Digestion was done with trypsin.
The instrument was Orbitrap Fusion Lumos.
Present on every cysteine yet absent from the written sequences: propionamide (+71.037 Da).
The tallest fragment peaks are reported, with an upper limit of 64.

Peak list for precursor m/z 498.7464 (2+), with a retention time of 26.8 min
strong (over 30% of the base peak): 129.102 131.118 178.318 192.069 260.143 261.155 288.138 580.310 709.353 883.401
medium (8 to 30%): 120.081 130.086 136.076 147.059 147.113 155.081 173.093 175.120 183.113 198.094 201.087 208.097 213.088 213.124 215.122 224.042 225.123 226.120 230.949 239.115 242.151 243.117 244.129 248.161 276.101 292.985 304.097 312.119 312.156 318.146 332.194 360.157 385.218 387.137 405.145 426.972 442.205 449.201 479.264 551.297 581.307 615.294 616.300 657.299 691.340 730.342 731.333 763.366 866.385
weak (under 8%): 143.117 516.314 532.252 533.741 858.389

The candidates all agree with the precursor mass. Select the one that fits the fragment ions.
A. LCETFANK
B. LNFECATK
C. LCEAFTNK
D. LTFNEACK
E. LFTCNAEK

Select A (LCETFANK).

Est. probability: 0.99
Peak assignments: y1 (147.113) | y2 (261.155) | y3 (332.194) | y4 (479.264) | y5 (580.310) | y6 (709.353) | y7 (883.401) | y7 2+ (442.205) | b2 (288.138) | y1-H2O (129.102) | y1-NH3 (130.086) | y2-NH3 (244.129) | y6-H2O (691.340) | a2 (260.143) | internal CE-CO (276.101) | internal CE (304.097) | internal CET-H2O (387.137) | internal CET (405.145) | internal ETFA (449.201) | immonium F (120.081)